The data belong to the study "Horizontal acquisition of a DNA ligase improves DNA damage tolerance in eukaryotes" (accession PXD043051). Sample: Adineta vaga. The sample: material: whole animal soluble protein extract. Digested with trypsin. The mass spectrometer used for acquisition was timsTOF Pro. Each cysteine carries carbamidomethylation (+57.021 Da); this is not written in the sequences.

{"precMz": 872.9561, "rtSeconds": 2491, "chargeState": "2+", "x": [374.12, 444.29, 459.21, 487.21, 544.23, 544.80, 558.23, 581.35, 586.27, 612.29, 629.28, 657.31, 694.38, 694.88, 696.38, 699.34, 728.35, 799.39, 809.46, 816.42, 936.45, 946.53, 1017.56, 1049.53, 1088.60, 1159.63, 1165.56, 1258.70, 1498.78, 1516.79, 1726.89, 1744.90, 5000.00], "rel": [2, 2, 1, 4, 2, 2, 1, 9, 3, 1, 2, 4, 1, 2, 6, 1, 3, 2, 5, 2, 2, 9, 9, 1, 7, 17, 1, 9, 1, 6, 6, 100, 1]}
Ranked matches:
* LDEEVAAAHLDHLGVR 0.99
Mods: none; Elemental formula: C75H121N23O25; Calculated monoisotopic mass: 1743.8904 Da; Precursor mass error: +4.2 ppm; Intensity explained: 93%; Observed mass: 1743.898 Da; Residues the ladder does not order: L13-R16
Fragment matches: internal-DEE = 374.12 | y4 = 444.29 | a4 = 459.21 | b4 = 487.21 | y10^2+ = 544.80 | y5 = 581.35 | b5 = 586.27 | b6 = 657.31 | y13^2+ = 694.38 | y13^2+ isotope = 694.88 | y6 = 696.38 | b7 = 728.35 | b8 = 799.39 | y7 = 809.46 | y15^2+ = 816.42 | b9 = 936.45 | y8 = 946.53 | y9 = 1017.56 | b10 = 1049.53 | y10 = 1088.60 | y11 = 1159.63 | y12 = 1258.70 | y14-H2O = 1498.78 | y14 = 1516.79 | parent = 1744.90